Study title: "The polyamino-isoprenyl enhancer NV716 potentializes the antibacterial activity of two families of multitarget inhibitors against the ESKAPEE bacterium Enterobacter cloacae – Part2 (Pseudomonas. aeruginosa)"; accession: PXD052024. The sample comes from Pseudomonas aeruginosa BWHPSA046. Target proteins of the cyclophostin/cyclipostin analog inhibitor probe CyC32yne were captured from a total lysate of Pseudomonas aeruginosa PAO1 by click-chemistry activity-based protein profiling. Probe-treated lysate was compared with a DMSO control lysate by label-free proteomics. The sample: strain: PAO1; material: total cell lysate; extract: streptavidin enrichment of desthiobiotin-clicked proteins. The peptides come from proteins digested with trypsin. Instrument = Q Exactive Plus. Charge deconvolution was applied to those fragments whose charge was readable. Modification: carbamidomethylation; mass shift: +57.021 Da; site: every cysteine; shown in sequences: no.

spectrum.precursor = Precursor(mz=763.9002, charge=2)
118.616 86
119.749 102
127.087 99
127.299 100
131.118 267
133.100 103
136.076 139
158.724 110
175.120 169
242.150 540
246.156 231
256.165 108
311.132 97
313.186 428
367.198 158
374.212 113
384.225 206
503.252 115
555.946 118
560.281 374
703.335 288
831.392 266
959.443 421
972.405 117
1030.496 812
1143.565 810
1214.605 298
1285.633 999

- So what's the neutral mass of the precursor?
  M = (m/z − 1.00728) × 2 = 1525.786 Da.

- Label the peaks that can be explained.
  175.120 = y1 +R; 246.156 = y2 +A; 374.212 = y4 +GA; 503.252 = y5 +E; 703.335 = y7 +AE; 831.392 = y8 +Q; 959.443 = y9 +Q; 1030.496 = y10 +A; 1143.565 = y11 +L; 1214.605 = y12 +A; 1285.633 = y13 +A; 242.150 = b2 +LQ; 313.186 = b3 +A; 384.225 = b4 +A; 367.198 = b4-NH3; 256.165 = internal AAL

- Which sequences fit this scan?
  #1 LQAALAQQAEEGAAR - confident, 99%

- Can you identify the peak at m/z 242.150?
  Identity of m/z 242.150: b2 - the first 2 residues (LQ), charge 1+.